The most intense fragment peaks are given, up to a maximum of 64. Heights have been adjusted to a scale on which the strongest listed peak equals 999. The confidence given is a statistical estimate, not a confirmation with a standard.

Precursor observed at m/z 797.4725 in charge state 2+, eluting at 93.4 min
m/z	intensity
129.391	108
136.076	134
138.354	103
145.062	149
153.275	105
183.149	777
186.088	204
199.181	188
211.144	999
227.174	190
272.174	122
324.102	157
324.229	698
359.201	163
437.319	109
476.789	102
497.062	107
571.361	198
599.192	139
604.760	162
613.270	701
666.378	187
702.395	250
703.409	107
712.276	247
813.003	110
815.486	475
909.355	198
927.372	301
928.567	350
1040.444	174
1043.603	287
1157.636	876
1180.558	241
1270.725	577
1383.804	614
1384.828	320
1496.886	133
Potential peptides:
* PLLLNDLLMVLSPR	very strong, 99%
Theoretical neutral mass: 1592.9324 Da
Precursor mass error: -1.2 ppm
Species: Homo sapiens
Stretches of unproven order: V10-L11, P13-R14
Marked peaks: 183.149 -> a2, 199.181 -> internal LL-CO, 211.144 -> b2, 227.174 -> internal LL, 272.174 -> y2, 324.229 -> b3, 359.201 -> y3, 437.319 -> b4, 571.361 -> y5, 666.378 -> b6, 702.395 -> y6, 815.486 -> y7, 928.567 -> y8, 1043.603 -> y9, 1157.636 -> y10, 1270.725 -> y11, 1383.804 -> y12, 1496.886 -> y13

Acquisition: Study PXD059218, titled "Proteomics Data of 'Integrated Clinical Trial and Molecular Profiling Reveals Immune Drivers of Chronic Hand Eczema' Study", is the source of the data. Biological source: Homo sapiens. Sample conditions: material: skin. Proteolysis: trypsin. How were the spectra acquired? On Orbitrap Exploris 480, using HCD.